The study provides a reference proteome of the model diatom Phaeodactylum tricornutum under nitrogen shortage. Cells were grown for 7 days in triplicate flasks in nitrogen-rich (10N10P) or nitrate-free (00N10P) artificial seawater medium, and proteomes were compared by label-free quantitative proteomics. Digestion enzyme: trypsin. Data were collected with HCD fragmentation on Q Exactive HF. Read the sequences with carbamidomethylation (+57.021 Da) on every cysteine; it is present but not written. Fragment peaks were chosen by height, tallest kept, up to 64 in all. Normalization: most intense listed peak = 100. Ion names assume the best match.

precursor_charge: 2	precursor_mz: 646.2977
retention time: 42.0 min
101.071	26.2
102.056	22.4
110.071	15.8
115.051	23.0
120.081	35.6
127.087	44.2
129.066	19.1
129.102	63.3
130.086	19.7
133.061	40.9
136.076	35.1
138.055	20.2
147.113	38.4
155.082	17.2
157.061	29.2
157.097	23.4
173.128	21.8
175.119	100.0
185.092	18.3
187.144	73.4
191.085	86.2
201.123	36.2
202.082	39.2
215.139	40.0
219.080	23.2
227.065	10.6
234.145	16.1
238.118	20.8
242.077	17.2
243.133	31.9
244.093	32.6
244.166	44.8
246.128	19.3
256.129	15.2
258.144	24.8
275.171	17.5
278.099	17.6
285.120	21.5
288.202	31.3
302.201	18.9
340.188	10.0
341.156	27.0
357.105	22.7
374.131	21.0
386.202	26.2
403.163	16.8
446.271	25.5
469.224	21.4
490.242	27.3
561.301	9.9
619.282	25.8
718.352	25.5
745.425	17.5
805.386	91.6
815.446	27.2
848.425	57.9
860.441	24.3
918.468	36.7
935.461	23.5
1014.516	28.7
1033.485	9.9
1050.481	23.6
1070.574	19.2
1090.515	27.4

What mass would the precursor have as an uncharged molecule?
1290.581 Da, i.e. (m/z − 1.00728) × 2.

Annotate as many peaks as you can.
y1 +R = 175.12, y3 +WE = 490.24, y4 +E = 619.28, y5 +V = 718.35, y6 +S = 805.39, y7 +I = 918.47, y8 +D = 1033.49, y9 +G = 1090.52, b2 +SN = 202.08, b4 +GD = 374.13, b3-NH3 = 242.08, b4-NH3 = 357.11, immonium E = 102.06

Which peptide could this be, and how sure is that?
* SNGDISVEWER (99%)

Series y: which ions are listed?
y1, y3, y4, y5, y6, y7, y8 and y9.

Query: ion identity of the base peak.
m/z 175.119 is assigned as y1, that is, the last residue (R), charge 1+.